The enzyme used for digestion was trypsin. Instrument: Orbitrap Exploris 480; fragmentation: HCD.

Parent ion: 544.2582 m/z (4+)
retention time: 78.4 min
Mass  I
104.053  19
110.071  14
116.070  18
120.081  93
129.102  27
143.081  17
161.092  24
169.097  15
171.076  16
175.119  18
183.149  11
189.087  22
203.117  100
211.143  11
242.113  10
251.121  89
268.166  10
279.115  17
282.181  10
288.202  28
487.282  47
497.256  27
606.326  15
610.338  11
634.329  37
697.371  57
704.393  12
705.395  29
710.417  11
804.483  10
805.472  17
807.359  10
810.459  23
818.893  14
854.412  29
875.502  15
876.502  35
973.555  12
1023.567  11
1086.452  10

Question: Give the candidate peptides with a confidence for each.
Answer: FMSTADETMHNVISLNAHR
Posterior probability: 99%

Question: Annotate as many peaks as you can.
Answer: 175.119 y1 +R; 497.256 y4 +NAH; 610.338 y5 +L; 697.371 y6 +S; 810.459 y7 +I; 1023.567 y9 +NV; 818.893 y14^2; 854.412 y15^2 +A; 279.115 b2 +FM; 251.121 a2; 161.092 int(ST-CO); 171.076 int(ST-H2O); 189.087 int(ST); 104.053 Imm-M; 110.071 Imm-H; 120.081 Imm-F

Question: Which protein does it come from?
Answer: Aminotransferase (RL2096, Q1MHH5, Rhizobium johnstonii), residues 391 to 409 (other genes whose proteins hold it: 12).

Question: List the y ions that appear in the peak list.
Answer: y1, y4, y5, y6, y7, y9, y14 and y15.